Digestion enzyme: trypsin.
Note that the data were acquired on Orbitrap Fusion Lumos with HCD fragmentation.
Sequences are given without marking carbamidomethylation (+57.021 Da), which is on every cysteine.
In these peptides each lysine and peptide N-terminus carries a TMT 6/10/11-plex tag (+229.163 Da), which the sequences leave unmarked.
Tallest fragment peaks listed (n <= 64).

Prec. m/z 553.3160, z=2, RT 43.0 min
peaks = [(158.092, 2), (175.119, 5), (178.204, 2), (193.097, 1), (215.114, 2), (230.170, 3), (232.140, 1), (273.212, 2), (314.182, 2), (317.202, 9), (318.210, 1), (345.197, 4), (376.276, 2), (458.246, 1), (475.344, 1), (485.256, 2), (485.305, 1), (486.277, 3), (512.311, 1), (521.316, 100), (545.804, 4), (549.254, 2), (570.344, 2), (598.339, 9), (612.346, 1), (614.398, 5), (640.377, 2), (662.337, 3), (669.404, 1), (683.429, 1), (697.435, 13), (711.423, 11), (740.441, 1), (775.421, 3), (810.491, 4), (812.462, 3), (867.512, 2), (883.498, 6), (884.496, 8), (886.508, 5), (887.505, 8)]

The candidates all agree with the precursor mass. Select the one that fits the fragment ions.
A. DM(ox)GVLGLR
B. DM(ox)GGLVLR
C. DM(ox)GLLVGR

C, that is, DM(ox)GLLVGR. The counts of b and y ions that match are 4 for A, 4 for B and 7 for C.

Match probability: 99%
Ion assignments: 175.12 -> y1, 232.14 -> y2, 614.40 -> y6, 345.20 -> b1, 549.25 -> b3, 662.34 -> b4, 775.42 -> b5, 158.09 -> y1-17, 215.11 -> y2-17, 314.18 -> y3-17, 697.44 -> y7-64, 485.26 -> b3-64, 598.34 -> b4-64, 711.42 -> b5-64, 810.49 -> b6-64, 867.51 -> b7-64, 317.20 -> a1, 521.32 -> precursor-64^2, 230.17 -> cleaved tag